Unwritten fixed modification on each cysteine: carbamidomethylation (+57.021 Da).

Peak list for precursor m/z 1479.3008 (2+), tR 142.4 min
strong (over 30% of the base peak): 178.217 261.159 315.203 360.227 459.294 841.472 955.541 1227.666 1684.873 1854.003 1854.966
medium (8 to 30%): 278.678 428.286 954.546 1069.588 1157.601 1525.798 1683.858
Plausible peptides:
#1 FLVVLNFGDVGLSAGLQASDLPASASLPAK 0.90
PTMs: none
Calculated mass: 2956.5910 Da
Mass error: -1.3 ppm
Intensity explained: 71%
Backbone bonds with an ion: 12 of 29
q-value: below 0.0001
Source protein: Amino acid transporter heavy chain SLC3A2 (SLC3A2, P08195)
Neutral mass: 2956.587 Da
Matched peaks: b2 261.159 | y3 315.203 | b3 360.227 | y4 428.286 | b4 459.294 | y9 841.472 | y10 954.546 | y11 1069.588 | y13 1227.666 | y16 1525.798 | y18 1683.858 | y18+i 1684.873 | y20 1854.003

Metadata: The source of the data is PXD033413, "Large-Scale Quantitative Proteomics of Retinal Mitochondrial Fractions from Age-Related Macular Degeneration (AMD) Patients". Sample species: Homo sapiens. Sample details: material: retinal pigment epithelium, organelle-enriched fraction; clinical group: no AMD (Minnesota Grading System stage 1). The peptides come from proteins digested with trypsin. Recorded on Orbitrap Fusion Lumos.